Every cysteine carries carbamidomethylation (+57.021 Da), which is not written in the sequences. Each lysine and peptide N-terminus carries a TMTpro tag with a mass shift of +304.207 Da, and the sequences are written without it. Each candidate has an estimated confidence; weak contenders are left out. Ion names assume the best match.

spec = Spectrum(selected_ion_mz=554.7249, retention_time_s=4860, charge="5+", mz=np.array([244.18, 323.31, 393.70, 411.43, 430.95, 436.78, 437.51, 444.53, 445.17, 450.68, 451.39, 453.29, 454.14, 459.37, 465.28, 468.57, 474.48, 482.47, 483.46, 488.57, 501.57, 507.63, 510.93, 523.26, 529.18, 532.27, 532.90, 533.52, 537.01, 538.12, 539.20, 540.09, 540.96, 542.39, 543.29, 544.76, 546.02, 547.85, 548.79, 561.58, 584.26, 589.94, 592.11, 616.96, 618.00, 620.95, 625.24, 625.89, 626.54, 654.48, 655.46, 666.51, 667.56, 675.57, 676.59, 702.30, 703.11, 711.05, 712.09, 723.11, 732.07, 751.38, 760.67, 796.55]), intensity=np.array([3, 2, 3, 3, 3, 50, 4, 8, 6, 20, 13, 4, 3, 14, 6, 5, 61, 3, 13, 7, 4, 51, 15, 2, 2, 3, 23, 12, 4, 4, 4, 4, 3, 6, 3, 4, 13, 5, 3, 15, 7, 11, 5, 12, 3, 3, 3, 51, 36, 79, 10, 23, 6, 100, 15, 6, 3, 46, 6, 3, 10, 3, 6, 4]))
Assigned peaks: y1 = 451.39, y6 2+ = 510.93, y7 2+ = 561.58, y8 2+ = 625.89, y9 2+ = 675.57, y9 3+ = 450.68, y10 2+ = 732.07, y11 2+ = 796.55, b2 = 533.52, b3 2+ = 483.46, b4 2+ = 532.90, b5 2+ = 589.94, b6 2+ = 654.48, b7 2+ = 711.05, y8-H2O 2+ = 616.96, y9-H2O 2+ = 666.51
Match: IDKVNEIVETNRPDSK
Confidence in the match: near certain
Alternatives: -
PTMs: only the fixed ones
Molecular formula: C102[13C]21H208N26[15N]6O38
Theoretical neutral mass: 2768.5854 Da
Bond coverage: 10 of 15
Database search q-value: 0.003
Source protein: 26S proteasome non-ATPase regulatory subunit 6 (Psmd6, Q6PCT9)
Protein positions: 347-362
Taxon: Rattus norvegicus
Observed mass: 2768.588 Da

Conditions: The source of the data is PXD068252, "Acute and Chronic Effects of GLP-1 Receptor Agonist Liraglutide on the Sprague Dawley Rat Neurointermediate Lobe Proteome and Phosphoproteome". The sample was sourced from Rattus norvegicus. Sample conditions: material: neurointermediate lobe of pituitary; strain: Sprague Dawley; fraction: 10. Proteolytic enzyme: trypsin. Acquisition details: instrument Orbitrap Fusion Lumos, fragmentation CID. Expect fragment mass errors of up to 0.5 m/z.